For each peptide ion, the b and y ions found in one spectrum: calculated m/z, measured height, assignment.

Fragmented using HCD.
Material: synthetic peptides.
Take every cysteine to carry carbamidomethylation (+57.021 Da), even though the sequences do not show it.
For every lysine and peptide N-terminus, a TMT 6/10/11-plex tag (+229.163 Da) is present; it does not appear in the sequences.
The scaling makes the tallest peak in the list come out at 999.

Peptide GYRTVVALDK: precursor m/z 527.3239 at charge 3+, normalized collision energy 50
287.192 | 469 b1
303.682 | 367 b3++
354.206 | 163 b4++
376.276 | 999 y1
403.740 | 143 b5++
450.255 | 520 b2
453.274 | 163 b6++
488.793 | 102 b7++
491.303 | 469 y2
545.335 | 41 b8++
602.848 | 41 b9++
606.356 | 92 b3
675.424 | 285 y4
707.404 | 61 b4
774.492 | 92 y5
806.472 | 92 b5
873.561 | 20 y6
905.541 | 153 b6
974.608 | 31 y7
976.578 | 102 b7
1089.662 | 20 b8
1204.689 | 31 b9

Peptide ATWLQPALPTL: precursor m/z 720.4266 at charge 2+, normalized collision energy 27
233.150 | 80 y2
330.202 | 999 y3
402.255 | 10 b2
443.286 | 80 y4
588.334 | 40 b3
611.376 | 120 y6
701.418 | 140 b4
829.477 | 589 b5
997.567 | 230 b7
1110.651 | 789 b8

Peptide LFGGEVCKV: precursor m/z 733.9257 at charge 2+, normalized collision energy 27
343.254 | 999 b1
475.344 | 120 y2
490.323 | 500 b2
547.344 | 190 b3
604.366 | 90 b4
635.375 | 260 y3
675.386 | 649 b8++
832.477 | 140 b6
920.507 | 130 y6
977.529 | 380 y7
1124.597 | 769 y8

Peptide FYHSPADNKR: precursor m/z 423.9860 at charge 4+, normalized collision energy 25
175.119 | 20 y1
310.517 | 120 y6+++
323.714 | 170 y3++
339.184 | 320 b3++
339.528 | 30 y7+++
377.239 | 40 b1
381.227 | 20 y4++
382.700 | 300 b4++
385.214 | 30 y8+++
416.746 | 70 y5++
465.272 | 999 y6++
506.942 | 30 b9+++
508.788 | 450 y7++
524.258 | 40 b7++
540.302 | 270 b2
577.317 | 20 y8++
677.361 | 40 b3
764.393 | 20 b4

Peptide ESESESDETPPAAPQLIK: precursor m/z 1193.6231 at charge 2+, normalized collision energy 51
359.213 | 999 b1
376.276 | 450 y1
446.245 | 529 b2
489.360 | 130 y2
575.287 | 659 b3
602.444 | 50 y3
662.319 | 330 b4
791.362 | 240 b5
827.555 | 30 y5
878.394 | 80 b6
993.421 | 430 b7
1122.464 | 50 b8

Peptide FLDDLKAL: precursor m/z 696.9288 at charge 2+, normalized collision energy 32
377.239 | 490 b1
490.323 | 230 b2
560.397 | 190 y3
595.863 | 689 b6++
605.350 | 849 b3
631.381 | 769 b7++
673.481 | 959 y4
720.377 | 999 b4
788.508 | 589 y5
833.461 | 150 b5
903.535 | 260 y6
1016.619 | 270 y7

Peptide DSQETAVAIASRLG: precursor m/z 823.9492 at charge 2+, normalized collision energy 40
189.123 | 90 y2
345.197 | 769 b1
432.229 | 240 b2
503.294 | 180 y5
560.288 | 330 b3
616.378 | 100 y6
687.415 | 260 y7
689.330 | 450 b4
729.891 | 150 b12++
786.483 | 140 y8
790.378 | 390 b5
857.520 | 230 y9
861.415 | 999 b6
958.568 | 360 y10
960.484 | 519 b7
1031.521 | 599 b8
1087.611 | 150 y11
1144.605 | 100 b9
1215.669 | 160 y12
1302.701 | 589 y13

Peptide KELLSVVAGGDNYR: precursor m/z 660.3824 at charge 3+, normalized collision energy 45
175.119 | 400 y1
294.218 | 110 b1++
338.182 | 100 y2
358.739 | 999 b2++
415.281 | 569 b3++
452.225 | 519 y3
471.823 | 400 b4++
515.339 | 609 b5++
564.873 | 140 b6++
567.252 | 20 y4
587.428 | 90 b1
614.407 | 70 b7++
624.274 | 30 y5
649.926 | 10 b8++
681.295 | 160 y6
716.471 | 150 b2
752.332 | 280 y7
764.461 | 10 b11++
829.555 | 110 b3
851.401 | 180 y8
942.639 | 80 b4
950.469 | 70 y9
1029.671 | 70 b5
1037.501 | 110 y10
1128.739 | 20 b6
1150.585 | 60 y11
1263.669 | 30 y12
1392.712 | 20 y13

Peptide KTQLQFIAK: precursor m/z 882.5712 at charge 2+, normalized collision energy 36
376.276 | 999 y1
447.313 | 769 y2
529.342 | 320 b5++
560.397 | 220 y3
587.428 | 519 b1
602.876 | 320 b6++
659.418 | 190 b7++
688.476 | 120 b2
707.465 | 180 y4
816.534 | 300 b3
835.524 | 220 y5
929.618 | 210 b4
948.608 | 190 y6
1057.677 | 380 b5
1076.667 | 180 y7
1177.714 | 390 y8
1204.745 | 529 b6
1317.829 | 390 b7
1388.867 | 320 b8